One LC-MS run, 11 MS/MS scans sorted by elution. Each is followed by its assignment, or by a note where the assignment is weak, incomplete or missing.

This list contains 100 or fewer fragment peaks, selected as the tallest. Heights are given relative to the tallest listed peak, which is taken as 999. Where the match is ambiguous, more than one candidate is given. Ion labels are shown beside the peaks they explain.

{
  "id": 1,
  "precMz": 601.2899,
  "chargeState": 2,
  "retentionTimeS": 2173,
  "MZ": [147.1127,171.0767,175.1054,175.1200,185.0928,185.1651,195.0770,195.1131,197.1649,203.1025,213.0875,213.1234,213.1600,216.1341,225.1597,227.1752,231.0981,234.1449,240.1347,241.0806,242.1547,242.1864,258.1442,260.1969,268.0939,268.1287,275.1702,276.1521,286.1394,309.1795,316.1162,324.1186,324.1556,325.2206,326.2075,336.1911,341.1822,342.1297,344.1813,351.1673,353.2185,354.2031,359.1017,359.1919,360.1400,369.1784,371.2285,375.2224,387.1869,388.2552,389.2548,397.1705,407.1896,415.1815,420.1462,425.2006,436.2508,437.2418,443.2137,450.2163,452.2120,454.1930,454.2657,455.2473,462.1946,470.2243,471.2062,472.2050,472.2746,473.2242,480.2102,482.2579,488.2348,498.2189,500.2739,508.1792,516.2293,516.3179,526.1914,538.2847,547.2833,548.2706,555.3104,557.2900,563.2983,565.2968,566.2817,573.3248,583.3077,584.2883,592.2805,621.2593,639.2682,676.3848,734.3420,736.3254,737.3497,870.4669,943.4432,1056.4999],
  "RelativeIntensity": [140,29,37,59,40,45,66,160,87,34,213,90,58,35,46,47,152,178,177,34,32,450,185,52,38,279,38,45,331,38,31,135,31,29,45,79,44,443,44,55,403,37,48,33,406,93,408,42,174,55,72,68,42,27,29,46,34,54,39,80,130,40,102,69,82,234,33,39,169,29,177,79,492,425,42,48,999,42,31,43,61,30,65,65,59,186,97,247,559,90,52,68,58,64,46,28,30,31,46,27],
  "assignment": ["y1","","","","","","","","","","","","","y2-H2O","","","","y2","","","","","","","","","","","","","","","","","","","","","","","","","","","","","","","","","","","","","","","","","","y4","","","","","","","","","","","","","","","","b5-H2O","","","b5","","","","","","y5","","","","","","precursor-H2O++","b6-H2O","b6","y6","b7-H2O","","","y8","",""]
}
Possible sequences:
#1 ESN[+0.9840]GHLISESK 0.65
#2 other 0.35

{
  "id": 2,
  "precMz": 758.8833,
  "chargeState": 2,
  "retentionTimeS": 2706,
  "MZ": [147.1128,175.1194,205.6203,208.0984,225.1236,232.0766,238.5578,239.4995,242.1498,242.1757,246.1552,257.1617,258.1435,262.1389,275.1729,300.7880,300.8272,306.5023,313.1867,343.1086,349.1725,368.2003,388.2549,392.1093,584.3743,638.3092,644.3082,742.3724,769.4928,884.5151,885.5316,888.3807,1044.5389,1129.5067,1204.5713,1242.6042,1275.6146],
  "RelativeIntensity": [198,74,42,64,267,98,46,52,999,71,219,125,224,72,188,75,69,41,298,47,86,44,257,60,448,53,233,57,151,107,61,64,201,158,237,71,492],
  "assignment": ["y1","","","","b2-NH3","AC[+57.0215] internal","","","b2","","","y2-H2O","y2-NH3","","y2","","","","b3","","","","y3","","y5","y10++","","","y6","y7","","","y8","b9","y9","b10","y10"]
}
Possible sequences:
#1 LQAC[+57.0215]C[+57.0215]DK[+57.0215]PVLQK 0.75
#2 other 0.25

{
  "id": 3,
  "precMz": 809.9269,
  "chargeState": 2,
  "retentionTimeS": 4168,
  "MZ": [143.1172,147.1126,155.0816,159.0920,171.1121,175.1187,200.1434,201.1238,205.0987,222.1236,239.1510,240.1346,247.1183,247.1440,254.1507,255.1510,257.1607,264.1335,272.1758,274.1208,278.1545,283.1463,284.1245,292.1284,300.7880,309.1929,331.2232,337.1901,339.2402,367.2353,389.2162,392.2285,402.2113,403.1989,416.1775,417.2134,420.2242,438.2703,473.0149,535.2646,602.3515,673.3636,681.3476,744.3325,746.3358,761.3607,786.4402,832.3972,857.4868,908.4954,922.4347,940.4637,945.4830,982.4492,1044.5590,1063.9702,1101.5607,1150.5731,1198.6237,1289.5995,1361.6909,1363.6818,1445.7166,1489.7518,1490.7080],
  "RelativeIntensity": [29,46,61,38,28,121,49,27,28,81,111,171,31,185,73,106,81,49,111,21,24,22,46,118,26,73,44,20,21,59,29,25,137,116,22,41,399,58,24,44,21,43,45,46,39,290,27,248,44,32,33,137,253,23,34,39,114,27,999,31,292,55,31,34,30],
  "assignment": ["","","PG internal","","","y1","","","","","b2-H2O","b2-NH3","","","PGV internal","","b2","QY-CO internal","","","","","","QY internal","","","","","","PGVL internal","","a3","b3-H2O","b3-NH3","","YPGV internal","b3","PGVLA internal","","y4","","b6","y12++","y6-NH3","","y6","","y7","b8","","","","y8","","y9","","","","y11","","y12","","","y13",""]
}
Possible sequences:
#1 KQYPGVLAPETC[+57.0215]VR as its M+1 isotope 0.99
Organism: Rattus norvegicus

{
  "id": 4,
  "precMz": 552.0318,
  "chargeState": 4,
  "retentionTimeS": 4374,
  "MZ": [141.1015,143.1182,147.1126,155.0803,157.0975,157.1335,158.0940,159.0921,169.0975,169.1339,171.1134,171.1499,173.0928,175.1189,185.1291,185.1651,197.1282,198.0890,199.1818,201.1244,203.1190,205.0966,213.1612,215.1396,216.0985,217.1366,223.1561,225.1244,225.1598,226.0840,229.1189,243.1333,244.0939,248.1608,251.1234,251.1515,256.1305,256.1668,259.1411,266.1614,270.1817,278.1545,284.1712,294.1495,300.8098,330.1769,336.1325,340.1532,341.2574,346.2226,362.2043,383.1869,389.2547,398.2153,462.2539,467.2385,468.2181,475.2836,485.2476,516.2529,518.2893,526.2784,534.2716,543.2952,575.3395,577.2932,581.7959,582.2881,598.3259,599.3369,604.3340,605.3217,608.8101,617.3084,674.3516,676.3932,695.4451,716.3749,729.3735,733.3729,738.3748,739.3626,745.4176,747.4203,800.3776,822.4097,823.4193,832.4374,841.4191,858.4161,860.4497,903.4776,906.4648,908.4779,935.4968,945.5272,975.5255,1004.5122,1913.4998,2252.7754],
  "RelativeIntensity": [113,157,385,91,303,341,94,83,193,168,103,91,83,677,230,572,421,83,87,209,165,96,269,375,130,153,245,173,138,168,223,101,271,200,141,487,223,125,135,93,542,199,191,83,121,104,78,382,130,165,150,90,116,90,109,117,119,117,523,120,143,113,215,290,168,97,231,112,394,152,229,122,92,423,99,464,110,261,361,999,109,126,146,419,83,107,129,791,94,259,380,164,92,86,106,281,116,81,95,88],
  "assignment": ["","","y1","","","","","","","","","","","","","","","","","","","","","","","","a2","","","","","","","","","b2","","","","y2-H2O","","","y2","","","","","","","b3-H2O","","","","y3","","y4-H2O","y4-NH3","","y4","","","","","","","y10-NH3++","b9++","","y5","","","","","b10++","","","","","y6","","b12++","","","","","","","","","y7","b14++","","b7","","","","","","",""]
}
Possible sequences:
#1 HLLYQNHQQALEMISNHK as its M+1 isotope 0.99
Organism: Rattus norvegicus

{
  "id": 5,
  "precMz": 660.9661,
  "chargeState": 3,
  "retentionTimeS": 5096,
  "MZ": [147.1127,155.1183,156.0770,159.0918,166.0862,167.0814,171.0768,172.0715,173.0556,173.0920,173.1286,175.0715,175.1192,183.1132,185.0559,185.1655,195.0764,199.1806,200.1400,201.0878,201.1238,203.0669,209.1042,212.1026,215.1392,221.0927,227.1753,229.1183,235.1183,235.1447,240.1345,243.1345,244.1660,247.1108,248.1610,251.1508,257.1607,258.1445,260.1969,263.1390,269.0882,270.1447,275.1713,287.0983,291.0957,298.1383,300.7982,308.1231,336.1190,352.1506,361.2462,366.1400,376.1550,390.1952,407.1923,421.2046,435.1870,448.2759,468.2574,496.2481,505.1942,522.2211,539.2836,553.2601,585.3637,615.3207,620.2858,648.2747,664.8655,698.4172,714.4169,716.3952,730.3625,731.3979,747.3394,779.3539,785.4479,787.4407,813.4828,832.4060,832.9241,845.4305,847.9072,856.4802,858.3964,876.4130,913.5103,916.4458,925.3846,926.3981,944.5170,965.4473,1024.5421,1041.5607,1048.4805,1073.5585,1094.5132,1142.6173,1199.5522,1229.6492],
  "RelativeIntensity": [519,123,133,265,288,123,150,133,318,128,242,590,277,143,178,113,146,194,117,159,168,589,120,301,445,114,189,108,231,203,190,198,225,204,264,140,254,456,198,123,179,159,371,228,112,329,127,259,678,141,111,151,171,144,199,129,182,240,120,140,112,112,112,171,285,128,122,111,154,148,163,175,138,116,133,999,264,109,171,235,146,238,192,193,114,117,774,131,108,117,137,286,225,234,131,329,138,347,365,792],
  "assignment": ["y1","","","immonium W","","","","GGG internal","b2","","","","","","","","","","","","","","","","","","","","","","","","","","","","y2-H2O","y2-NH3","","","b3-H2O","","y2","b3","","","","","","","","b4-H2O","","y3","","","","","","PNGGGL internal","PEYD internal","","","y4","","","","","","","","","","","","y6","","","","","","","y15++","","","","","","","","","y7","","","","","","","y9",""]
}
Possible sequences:
#1 N[+0.9840]GNPNGGGLPHWPEYDQK 0.80
#2 NGN[+0.9840]PNGGGLPHWPEYDQK 0.15

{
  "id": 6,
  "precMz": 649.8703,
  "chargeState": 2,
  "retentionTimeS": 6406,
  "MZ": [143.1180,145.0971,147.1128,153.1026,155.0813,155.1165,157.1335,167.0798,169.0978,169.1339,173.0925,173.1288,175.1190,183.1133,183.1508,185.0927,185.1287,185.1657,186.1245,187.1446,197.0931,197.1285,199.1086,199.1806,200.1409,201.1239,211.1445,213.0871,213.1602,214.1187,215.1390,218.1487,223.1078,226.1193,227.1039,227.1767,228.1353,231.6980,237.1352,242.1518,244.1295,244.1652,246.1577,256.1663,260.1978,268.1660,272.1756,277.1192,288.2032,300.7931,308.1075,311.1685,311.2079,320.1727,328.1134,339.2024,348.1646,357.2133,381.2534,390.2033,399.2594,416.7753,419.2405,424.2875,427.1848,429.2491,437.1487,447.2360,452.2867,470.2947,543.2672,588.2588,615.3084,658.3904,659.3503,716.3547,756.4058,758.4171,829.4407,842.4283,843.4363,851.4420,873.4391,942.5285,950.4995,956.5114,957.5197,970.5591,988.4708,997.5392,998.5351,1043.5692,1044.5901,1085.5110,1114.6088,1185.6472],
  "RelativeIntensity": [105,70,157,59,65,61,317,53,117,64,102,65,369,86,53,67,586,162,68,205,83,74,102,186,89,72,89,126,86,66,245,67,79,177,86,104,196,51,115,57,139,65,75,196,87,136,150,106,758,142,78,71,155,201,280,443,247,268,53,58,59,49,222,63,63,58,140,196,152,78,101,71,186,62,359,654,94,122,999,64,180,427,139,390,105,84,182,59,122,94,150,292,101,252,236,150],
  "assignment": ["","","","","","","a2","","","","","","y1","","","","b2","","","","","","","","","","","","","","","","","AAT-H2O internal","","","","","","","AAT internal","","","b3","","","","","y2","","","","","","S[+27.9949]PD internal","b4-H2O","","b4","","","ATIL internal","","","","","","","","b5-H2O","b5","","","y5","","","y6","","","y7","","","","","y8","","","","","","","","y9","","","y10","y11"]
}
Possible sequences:
#1 IAATILTS[+27.9949]PDLR 0.85
#2 other 0.15

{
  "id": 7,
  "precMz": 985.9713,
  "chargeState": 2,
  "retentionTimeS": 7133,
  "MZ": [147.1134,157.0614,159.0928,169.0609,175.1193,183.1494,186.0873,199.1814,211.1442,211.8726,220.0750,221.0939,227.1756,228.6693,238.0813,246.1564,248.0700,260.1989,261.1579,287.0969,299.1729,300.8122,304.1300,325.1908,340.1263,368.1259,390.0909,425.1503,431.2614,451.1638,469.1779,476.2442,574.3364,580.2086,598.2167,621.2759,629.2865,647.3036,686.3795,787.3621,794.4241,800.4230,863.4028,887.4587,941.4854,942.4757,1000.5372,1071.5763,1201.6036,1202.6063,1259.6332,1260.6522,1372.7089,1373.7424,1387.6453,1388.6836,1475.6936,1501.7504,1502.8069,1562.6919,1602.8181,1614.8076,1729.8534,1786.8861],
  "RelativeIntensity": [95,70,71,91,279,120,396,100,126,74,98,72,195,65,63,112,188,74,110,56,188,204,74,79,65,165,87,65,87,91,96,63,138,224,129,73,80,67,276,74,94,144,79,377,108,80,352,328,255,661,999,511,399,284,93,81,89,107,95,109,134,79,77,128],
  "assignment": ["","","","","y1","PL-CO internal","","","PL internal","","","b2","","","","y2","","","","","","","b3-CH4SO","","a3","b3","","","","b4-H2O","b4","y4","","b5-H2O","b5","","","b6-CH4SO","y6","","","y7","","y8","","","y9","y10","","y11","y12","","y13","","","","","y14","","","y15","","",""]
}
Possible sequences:
#1 YGM[+15.9949]TEIGMALSNPLTEAR as its M+1 isotope 0.99
Organism: Rattus norvegicus

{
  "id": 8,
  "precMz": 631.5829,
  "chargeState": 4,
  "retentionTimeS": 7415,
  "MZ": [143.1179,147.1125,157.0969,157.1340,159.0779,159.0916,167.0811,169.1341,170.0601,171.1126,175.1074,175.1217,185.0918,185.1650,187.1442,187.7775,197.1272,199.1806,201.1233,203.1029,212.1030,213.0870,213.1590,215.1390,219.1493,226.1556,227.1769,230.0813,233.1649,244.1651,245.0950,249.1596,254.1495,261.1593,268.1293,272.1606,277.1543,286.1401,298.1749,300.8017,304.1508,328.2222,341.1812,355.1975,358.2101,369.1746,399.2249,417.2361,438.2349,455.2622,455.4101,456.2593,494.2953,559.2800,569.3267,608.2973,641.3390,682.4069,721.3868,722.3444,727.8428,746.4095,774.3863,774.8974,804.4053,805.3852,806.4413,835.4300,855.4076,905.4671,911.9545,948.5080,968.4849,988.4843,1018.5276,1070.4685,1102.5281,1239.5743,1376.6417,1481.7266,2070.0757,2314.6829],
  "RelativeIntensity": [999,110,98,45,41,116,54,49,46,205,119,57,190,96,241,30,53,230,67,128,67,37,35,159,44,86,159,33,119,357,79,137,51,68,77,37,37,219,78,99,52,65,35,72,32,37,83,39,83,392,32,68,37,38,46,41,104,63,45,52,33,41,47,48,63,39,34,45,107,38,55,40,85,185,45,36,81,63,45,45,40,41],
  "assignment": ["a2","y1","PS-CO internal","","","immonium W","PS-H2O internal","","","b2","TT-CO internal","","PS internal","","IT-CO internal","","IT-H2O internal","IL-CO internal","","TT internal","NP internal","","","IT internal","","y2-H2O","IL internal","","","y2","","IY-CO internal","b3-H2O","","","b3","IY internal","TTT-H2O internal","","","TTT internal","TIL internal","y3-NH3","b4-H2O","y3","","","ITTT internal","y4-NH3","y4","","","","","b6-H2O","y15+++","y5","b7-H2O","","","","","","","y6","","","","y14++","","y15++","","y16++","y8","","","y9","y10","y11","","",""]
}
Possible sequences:
#1 GITTTILIYGLHHNPSYWPNPK as its M+1 isotope 0.99

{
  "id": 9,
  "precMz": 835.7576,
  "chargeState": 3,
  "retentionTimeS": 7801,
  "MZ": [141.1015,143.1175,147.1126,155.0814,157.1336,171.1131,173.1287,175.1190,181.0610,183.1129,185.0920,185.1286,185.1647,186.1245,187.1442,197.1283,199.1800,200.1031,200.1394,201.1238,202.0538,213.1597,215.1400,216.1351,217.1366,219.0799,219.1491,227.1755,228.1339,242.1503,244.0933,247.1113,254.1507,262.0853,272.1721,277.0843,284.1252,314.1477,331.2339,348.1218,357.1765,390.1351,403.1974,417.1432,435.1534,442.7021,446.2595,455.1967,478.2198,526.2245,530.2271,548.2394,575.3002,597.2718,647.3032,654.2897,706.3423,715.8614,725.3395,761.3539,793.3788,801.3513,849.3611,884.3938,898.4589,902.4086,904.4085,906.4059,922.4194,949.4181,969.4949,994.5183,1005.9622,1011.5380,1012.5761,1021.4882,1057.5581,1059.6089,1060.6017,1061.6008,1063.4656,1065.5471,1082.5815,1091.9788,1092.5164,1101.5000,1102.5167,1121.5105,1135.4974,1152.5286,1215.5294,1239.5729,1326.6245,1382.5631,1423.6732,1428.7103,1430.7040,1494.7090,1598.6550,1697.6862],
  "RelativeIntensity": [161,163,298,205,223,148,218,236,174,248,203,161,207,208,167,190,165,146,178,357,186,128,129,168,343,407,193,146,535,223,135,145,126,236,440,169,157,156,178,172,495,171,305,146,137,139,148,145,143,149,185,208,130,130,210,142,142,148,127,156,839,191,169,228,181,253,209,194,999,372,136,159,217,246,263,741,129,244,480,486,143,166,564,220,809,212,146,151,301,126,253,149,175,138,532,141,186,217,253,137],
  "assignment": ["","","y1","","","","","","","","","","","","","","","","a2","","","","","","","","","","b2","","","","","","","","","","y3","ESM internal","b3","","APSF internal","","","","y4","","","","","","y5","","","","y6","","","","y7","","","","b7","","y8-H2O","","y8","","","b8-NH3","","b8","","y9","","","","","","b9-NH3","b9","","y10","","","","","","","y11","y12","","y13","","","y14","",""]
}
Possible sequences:
#1 LNEINEK[+57.0215]IAPSFAVESMEDALK 0.65
#2 LNEINE[+57.0215]KIAPSFAVESMEDALK 0.10
#3 other 0.25

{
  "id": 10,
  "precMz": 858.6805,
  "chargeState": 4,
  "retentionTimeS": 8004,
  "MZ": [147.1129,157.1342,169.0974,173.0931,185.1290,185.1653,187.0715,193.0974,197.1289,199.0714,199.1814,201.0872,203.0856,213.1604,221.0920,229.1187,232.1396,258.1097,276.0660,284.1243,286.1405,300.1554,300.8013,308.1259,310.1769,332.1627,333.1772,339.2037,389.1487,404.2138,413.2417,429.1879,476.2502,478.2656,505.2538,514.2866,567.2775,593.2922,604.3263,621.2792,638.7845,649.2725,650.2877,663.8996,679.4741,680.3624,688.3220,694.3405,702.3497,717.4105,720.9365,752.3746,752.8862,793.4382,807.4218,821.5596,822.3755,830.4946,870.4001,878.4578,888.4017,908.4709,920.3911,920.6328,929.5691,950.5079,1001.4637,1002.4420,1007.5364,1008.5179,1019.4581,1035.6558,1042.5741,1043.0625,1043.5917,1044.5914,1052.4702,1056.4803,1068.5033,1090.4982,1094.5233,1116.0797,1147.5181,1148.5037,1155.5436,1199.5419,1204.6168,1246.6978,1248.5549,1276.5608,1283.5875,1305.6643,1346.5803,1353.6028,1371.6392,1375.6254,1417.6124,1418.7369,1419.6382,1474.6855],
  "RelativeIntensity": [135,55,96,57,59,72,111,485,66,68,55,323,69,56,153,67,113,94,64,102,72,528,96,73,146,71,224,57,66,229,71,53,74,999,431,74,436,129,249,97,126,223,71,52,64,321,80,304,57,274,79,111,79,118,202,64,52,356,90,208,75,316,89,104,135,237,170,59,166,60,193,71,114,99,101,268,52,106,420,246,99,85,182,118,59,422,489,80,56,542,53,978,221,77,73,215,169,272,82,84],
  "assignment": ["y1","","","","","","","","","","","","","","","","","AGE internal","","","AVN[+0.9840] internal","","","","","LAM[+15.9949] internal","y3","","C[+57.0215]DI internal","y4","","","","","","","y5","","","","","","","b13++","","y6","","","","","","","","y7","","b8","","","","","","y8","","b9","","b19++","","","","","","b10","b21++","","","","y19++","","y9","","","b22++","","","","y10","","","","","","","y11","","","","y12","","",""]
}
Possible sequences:
#1 IKKPVIAAVN[+0.9840]GYALGGGC[+57.0215]ELAM[+15.9949]MC[+57.0215]DIIYAGEK as its M+2 isotope 0.90
Organism: Rattus norvegicus

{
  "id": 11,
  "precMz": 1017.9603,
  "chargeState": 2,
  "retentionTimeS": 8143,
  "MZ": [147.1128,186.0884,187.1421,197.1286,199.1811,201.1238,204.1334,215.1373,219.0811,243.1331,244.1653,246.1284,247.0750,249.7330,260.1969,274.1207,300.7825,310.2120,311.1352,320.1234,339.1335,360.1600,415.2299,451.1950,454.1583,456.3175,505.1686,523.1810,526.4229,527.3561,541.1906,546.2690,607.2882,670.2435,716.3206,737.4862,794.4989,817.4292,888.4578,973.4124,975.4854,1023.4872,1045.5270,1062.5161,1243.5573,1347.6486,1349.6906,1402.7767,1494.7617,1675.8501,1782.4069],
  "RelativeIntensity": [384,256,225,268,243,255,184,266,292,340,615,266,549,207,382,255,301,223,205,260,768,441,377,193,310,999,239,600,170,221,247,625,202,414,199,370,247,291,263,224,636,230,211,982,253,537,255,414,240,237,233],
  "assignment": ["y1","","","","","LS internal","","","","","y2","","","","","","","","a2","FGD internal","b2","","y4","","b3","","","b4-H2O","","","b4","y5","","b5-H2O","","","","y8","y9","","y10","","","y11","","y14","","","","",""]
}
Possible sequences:
#1 [+27.9949]-YFDSFGDLSSASAIMGNPK 0.85
#2 other 0.15

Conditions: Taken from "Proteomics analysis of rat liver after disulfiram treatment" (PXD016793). The biological material was derived from Rattus norvegicus. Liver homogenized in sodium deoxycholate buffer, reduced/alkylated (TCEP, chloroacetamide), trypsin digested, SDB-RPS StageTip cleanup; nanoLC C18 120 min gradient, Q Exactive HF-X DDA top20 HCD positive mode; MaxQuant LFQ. Experimental condition: strain: Sprague-Dawley; material: liver; treatment: disulfiram; dose: 100 mg/kg body weight; medium: standard diet; time: 12 weeks. For digestion, trypsin was used. Fragmentation = HCD.